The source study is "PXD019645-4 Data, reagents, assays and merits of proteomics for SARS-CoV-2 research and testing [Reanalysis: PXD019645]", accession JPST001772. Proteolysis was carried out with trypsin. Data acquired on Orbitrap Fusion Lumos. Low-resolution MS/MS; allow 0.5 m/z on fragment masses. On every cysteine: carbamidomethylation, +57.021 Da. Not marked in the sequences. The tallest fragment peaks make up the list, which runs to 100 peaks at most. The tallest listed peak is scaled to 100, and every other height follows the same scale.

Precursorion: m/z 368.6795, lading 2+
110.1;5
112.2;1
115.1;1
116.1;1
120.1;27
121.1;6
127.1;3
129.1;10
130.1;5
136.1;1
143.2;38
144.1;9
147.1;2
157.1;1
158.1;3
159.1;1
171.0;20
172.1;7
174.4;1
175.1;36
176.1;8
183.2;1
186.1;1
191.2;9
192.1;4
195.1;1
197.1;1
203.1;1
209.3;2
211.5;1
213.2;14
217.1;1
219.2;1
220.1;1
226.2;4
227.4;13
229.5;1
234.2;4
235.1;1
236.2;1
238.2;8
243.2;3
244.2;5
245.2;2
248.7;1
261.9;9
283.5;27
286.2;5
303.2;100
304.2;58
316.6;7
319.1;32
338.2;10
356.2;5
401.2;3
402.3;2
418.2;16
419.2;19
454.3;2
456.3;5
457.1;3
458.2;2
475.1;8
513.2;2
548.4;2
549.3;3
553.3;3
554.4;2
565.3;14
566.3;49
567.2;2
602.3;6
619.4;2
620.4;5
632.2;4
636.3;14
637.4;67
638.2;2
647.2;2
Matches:
- GM[+15.9949]GRGSR, probability 85%
Molecular formula: C26H49N13O10S | Mass error: -0.2 ppm | Bond coverage: 2 of 6 | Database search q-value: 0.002 | Precursor neutral mass: 735.344 Da | Stretches of unproven order: G1-R4, G5-S6
Annotated peaks: 175.1 (y(1)), 319.1 (y(3)), 418.2 (b(4)), 401.2 (b(4)-NH3), 261.9 (b(3) or y(2))